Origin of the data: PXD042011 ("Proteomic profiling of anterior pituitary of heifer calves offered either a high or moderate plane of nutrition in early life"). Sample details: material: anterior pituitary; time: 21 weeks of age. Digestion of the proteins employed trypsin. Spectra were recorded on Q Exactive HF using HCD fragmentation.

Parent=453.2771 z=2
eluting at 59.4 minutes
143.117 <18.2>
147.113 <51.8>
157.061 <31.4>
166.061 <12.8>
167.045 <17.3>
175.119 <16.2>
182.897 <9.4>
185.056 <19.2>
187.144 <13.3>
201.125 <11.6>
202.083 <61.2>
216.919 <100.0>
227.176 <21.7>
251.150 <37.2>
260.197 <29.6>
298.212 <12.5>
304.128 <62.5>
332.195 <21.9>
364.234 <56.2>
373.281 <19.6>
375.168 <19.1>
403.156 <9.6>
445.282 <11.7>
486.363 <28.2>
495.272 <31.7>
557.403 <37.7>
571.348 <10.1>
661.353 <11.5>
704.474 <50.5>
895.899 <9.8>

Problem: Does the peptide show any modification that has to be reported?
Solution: The answer is no.

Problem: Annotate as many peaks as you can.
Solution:
147.113,y1
260.197,y2
373.281,y3
486.363,y4
557.403,y5
704.474,y6
202.083,b2
185.056,b2-17
298.212,ALL internal
332.195,FAL internal
445.282,FALL internal

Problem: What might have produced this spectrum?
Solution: SNFALLIK, 99%

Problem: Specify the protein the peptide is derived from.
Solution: Cytochrome P450 20A1 (CYP20A1, Q5E980), residues 137 to 144.

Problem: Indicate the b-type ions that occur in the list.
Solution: b2.